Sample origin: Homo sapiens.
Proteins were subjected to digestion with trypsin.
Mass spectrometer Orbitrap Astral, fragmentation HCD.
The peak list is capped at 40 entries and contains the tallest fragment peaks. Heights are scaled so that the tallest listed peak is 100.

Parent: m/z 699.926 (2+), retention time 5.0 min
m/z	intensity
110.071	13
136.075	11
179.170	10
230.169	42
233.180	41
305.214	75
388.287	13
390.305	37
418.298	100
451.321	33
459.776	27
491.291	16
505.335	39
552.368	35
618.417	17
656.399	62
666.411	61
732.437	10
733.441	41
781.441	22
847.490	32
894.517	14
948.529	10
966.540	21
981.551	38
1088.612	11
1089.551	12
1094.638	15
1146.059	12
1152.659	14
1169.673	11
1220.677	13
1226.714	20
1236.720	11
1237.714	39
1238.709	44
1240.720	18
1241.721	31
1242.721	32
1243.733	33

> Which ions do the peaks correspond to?
451.321 → y1
552.368 → y2
666.411 → y3
781.441 → y4
894.517 → y5
981.551 → y6
418.298 → b1
505.335 → b2
618.417 → b3
733.441 → b4
847.490 → b5
948.529 → b6
390.305 → a1
305.214 → cleaved tag

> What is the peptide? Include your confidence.
[TMTpro]-LSLDNTK[TMTpro] [firm, 99%]

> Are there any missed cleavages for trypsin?
It has none.

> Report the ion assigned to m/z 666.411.
That peak, m/z 666.411, is y3: the last 3 residues (NTK), charge 1+.